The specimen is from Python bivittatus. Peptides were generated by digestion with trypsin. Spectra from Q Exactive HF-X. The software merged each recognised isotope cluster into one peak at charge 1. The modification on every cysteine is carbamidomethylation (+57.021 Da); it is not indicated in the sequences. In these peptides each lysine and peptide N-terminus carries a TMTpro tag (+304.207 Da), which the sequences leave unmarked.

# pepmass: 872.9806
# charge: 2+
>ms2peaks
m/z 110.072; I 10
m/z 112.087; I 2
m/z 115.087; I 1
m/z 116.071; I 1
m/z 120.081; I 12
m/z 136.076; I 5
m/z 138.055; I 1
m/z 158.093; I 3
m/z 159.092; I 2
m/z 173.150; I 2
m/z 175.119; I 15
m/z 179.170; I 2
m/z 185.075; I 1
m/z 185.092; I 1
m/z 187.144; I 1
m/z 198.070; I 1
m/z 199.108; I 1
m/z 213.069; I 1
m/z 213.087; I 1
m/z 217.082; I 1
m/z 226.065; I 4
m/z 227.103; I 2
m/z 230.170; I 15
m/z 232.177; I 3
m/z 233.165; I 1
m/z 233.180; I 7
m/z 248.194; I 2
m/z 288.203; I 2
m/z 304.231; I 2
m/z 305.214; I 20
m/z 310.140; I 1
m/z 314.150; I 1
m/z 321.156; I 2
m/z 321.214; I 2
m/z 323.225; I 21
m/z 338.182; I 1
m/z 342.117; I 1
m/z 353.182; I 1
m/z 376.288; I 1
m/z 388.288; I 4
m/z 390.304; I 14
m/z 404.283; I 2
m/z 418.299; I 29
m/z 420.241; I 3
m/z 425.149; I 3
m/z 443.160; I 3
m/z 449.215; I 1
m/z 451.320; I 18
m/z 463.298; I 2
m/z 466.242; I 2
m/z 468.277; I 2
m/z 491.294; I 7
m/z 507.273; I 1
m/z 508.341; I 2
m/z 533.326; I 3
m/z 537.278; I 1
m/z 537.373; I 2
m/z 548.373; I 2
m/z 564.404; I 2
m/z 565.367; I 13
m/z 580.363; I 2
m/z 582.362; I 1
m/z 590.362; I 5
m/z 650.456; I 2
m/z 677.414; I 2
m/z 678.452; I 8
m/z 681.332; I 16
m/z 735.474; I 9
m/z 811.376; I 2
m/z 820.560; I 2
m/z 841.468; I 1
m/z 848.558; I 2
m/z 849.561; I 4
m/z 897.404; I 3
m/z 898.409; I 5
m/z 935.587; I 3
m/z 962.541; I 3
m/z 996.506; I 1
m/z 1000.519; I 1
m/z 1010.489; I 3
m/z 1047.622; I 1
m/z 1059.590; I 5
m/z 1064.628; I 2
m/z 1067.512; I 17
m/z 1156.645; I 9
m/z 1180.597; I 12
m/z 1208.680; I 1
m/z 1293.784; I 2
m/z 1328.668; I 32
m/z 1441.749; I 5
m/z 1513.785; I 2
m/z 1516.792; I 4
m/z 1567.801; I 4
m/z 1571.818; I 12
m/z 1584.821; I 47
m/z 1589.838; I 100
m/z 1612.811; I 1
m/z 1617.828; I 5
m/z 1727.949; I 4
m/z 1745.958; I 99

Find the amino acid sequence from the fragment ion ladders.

Neutral precursor mass: 1743.947 Da, from m/z 872.9806 at charge 2+.

y ions read from the C-terminal end; the starting point is water plus a proton (19.018):
y1 175.119: +156.101 = R
y2 338.182: +163.063 = Y
y3 466.242: +128.060 = Q
y4 537.278: +71.036 = A
y6 681.332: +144.054 = a gap that could be G + S
y8 897.404: +216.072 = a gap that could be D + T, or E + S
y9 1010.489: +113.085 = L/I
y10 1067.512: +57.023 = G
y11 1180.597: +113.085 = L/I
Spacing between the final y ion and MH+: 564.36 = a gap that could be F + L/I, after taking off the terminal +304.21

From a start of one proton (1.007), the b ions read from the N-terminal end:
b1 418.299: +417.292 = L/I with the terminal +304.21
b2 565.367: +147.068 = F
b3 678.452: +113.085 = L/I
b4 735.474: +57.022 = G
b5 848.558: +113.084 = L/I
b6 935.587: +87.029 = S
b7 1064.628: +129.041 = E
b9 1208.680: +144.052 = a gap that could be G + S

Combined: LFLGLSE(144.052 Da)AQYR. These steps give only the mass of each gap. L stands for leucine or isoleucine, which have the same mass.

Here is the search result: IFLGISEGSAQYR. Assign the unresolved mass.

The gap of 144.052 is GS, calculated 144.053.
Calculated mass 1743.948 Da; observed 1743.947 Da.

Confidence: secure, 99%
Marked peaks: 112.087 (immonium R-NH3); 120.081 (immonium F); 136.076 (immonium Y); 158.093 (y1-NH3+); 175.119 (y1+); 305.214 (whole tag); 321.156 (y2-NH3+); 338.182 (y2+); 390.304 (a1+); 418.299 (b1+); 466.242 (y3+); 537.278 (y4+); 537.373 (a2+); 565.367 (b2+); 650.456 (a3+); 678.452 (b3+); 681.332 (y6+); 735.474 (b4+); 820.560 (a5+); 848.558 (b5+); 897.404 (y8+); 935.587 (b6+); 1010.489 (y9+); 1064.628 (b7+); 1067.512 (y10+); 1180.597 (y11+); 1208.680 (b9+)